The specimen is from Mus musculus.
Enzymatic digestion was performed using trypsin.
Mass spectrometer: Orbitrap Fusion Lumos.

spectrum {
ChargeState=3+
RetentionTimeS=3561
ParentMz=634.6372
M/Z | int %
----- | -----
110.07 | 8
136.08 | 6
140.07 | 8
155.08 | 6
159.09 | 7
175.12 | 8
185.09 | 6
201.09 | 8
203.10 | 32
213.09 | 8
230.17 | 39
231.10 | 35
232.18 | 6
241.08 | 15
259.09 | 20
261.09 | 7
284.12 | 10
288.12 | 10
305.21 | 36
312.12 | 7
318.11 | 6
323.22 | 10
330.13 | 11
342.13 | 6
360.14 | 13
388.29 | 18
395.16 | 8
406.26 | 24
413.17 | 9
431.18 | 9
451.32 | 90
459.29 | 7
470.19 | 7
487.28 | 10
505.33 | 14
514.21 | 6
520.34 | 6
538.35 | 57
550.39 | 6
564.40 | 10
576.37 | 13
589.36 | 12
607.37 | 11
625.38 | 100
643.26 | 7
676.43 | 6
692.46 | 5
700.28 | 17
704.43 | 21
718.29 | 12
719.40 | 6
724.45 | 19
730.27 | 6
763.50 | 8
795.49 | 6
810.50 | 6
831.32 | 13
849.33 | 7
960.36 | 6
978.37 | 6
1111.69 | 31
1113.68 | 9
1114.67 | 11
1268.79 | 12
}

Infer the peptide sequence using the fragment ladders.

From precursor m/z 634.6372 and charge 3+, the neutral mass comes to 1900.890 Da.

Take water plus a proton (19.018) as the start and read the y series from the C-terminus:
y1 451.32: +432.30 = K(+304.21)
y2 538.35: +87.03 = S
y3 625.38: +87.03 = S
y4 724.45: +99.07 = V
y5 795.49: +71.04 = A
Last y -> MH+ (whole peptide): 1106.41 = an unresolved gap

b-ion series, N-terminus onward, starting at 1.007 (a proton):
b2 231.10: +230.09 = possibly E + T, or M + V (order not shown)
b3 360.14: +129.04 = E
b4 431.18: +71.04 = A
b(n) 718.29: +287.11 = possibly T + W (order not shown)
b(n) 849.33: +131.04 = M
b(n) 978.37: +129.04 = E

Given the precursor mass, the b ion at 978.37 and the y ion at 795.49 break bonds that are 129.04 apart: E

These steps get as far as [gap 230.09]EA[gap 287.11]MEEAVSSK[+304.2071], leaving the gaps open.

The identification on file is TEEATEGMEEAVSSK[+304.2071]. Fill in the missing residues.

TE weighs 230.090, for the gap of 230.09.
TEG weighs 287.112, for the gap of 287.11.
Peptide mass: 1900.890 Da (calculated).

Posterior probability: 99%
Peak labels: 625.38 [y3]; 451.32 [y1]; 538.35 [y2]; 305.21 [whole tag]; 231.10 [b2]; 203.10 [a2]; 259.09 [int(EE)]; 724.45 [y4]; 700.28 [b7-H2O]; 241.08 [int(EE-H2O)]; 360.14 [b3]; 831.32 [b8-H2O]; 718.29 [b7]; 607.37 [y3-H2O]; 330.13 [int(EEA)]; 288.12 [int(TEG)]; 413.17 [b4-H2O]; 431.18 [b4]; 213.09 [b2-H2O]; 201.09 [int(EA)]; 312.12 [int(EEA-H2O)]; 643.26 [b6-H2O]; 261.09 [int(ME)]; 849.33 [b8]; 520.34 [y2-H2O]; 318.11 [int(EGM)]; 960.36 [b9-H2O]; 342.13 [b3-H2O]; 514.21 [b5-H2O]; 795.49 [y5]; 978.37 [b9]